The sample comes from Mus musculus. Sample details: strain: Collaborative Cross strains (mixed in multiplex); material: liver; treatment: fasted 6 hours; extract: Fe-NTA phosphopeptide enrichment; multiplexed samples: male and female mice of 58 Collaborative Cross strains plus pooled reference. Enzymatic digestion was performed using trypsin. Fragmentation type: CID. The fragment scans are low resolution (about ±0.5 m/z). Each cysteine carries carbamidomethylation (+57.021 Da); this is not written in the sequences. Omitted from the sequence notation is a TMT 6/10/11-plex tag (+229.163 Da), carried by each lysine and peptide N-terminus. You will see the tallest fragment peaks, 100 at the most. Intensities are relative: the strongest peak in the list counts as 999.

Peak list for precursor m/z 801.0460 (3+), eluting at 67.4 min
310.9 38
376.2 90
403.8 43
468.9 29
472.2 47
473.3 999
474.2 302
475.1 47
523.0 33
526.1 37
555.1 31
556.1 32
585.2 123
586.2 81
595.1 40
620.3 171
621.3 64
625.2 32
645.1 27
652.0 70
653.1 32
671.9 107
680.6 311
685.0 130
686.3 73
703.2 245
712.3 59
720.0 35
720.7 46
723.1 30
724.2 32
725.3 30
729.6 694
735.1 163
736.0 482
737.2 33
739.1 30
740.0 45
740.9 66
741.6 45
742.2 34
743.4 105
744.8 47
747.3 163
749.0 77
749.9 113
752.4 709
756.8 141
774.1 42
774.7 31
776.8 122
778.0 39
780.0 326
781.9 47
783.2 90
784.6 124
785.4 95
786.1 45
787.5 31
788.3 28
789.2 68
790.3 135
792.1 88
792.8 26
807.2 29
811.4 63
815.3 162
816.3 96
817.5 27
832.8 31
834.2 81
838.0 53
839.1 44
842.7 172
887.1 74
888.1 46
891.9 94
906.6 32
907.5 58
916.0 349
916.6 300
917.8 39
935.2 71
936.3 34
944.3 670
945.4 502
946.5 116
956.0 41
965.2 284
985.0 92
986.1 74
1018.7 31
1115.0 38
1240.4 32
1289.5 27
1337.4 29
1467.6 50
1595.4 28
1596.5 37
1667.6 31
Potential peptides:
- EIITEEPS[Phospho]EEEADM[Oxidation]PK	0.99
PTMs: phosphorylation on S8 and oxidation on M14 | Chemical formula: C93[13C]8H164N19[15N]2O41PS | Theoretical neutral mass: 2400.1061 Da | Intensity explained: 54% | Backbone bonds with an ion: 13 of 15 | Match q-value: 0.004 | Source protein: Nucleolar RNA helicase 2 (Ddx21, Q9JIK5) | Location: 111-126 | Taxon: Mus musculus
Annotation: y1 = 376.2, y2 = 473.3, y4 = 735.1, y6 = 935.2, y9²⁺ = 680.6, y10²⁺ = 729.6, b2 = 472.2, b3 = 585.2, b4 = 686.3, b5 = 815.3, b6 = 944.3, b9 = 1337.4, b11 = 1595.4, b12²⁺ = 834.2, b13²⁺ = 891.9, y9-H2O²⁺ = 671.9, y11-H3PO4²⁺ = 744.8, y14-H3PO4²⁺ = 916.6, b10-H3PO4²⁺ = 685.0, b13-H3PO4²⁺ = 842.7, b14-H3PO4²⁺ = 916.0, y3 or b9-H3PO4²⁺ = 620.3, b12-H3PO4²⁺ or y11-H2O²⁺ = 784.6, y14²⁺ or b14²⁺ = 965.2, y2 isotope = 474.2, b5 isotope = 816.3, y6 isotope = 936.3, b6 isotope = 945.4